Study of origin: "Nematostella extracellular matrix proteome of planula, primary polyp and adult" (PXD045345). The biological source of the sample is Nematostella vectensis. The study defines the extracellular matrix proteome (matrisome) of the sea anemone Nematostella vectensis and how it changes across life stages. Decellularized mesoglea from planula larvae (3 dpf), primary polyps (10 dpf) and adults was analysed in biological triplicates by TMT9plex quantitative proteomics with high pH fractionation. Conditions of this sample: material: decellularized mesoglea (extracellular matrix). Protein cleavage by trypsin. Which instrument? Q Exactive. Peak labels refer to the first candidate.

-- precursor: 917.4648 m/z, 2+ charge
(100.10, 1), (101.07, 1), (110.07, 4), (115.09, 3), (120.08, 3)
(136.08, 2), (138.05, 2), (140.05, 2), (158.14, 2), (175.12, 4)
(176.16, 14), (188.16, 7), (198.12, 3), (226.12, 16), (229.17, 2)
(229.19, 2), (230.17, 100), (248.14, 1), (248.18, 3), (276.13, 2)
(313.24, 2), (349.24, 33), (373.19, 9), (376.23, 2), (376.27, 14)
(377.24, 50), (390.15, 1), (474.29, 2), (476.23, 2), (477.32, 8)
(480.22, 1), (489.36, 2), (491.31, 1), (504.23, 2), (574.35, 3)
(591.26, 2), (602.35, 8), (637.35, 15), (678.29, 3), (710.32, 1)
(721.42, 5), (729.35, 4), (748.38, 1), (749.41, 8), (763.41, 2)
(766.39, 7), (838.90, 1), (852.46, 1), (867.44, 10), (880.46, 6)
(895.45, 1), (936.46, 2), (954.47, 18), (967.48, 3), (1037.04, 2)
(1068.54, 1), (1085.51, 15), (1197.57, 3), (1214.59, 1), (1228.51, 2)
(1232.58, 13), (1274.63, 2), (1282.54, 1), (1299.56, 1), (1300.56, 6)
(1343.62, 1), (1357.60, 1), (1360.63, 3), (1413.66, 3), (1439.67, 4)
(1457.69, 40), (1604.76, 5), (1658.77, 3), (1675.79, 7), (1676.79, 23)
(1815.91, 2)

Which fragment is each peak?
376.27 is y(1), 477.32 is y(2), 637.35 is y(3), 766.39 is y(4), 867.44 is y(5), 954.47 is y(6), 1085.51 is y(7), 1232.58 is y(8), 1360.63 is y(9), 1457.69 is y(10), 729.35 is y(10)++, 377.24 is b(1), 474.29 is b(2), 602.35 is b(3), 749.41 is b(4), 880.46 is b(5), 967.48 is b(6), 1068.54 is b(7), 1197.57 is b(8), 1357.60 is b(9), 748.38 is y(4)-H2O, 936.46 is y(6)-H2O, 1343.62 is y(9)-NH3, 1439.67 is y(10)-H2O, 349.24 is a(1), 574.35 is a(3), 721.42 is a(4), 852.46 is a(5), 198.12 is int(PQ-CO), 226.12 is int(PQ), 248.14 is int(QF-CO), 276.13 is int(QF), 373.19 is int(PQF), 504.23 is int(PQFM), 591.26 is int(PQFMS), 101.07 is imm Q, 120.08 is imm F, 230.17 is tag ion

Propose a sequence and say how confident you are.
{"(tmt)-FPQFMSTEC(cam)TK(tmt)": 0.99}